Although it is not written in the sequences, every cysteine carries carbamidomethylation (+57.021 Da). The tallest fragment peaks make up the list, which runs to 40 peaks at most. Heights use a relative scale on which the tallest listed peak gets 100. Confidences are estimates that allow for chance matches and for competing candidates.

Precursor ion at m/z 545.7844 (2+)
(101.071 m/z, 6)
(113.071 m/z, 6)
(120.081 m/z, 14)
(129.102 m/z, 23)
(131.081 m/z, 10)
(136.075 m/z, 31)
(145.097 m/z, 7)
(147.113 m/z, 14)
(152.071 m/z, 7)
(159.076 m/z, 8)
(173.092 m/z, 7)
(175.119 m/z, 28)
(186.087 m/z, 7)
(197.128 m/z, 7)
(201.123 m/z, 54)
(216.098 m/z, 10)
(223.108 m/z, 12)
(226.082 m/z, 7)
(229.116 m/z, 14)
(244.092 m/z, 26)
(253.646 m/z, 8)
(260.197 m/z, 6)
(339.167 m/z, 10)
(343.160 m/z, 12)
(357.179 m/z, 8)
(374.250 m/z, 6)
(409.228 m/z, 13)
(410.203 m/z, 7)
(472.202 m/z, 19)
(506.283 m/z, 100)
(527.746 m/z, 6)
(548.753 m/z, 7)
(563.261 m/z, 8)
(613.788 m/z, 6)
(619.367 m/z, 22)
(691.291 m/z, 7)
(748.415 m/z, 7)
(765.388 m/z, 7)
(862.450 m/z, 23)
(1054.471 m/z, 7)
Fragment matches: 175.119: y1 +R; 409.228: y3 +PH; 506.283: y4 +P; 253.646: y4^2; 619.367: y5 +L; 748.415: y6 +E; 862.450: y7 +N; 229.116: b2 +DI; 343.160: b3 +N; 472.202: b4 +E; 201.123: a2; 216.098: int NE-CO; 226.082: int NE-H2O; 244.092: int NE; 339.167: int INE-H2O; 357.179: int INE
Hits:
1) DINELPPHR | 99%
Precursor error: -2.3 ppm | Share of listed intensity explained: 61% | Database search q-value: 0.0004 | Observed mass: 1089.554 Da

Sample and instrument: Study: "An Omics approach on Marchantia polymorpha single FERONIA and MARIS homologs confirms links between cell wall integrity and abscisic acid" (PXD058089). Taxon: Marchantia polymorpha. Sample details: run type: fraction series; material: thallus with rhizoids; pooled conditions: Tak-1, Tak-2, Mpfer-1, Mpmri-1; extract: strong cation exchange fractionation; fraction: SCX fraction 7. enzyme=trypsin. Fragmentation: HCD; instrument: Q Exactive Plus.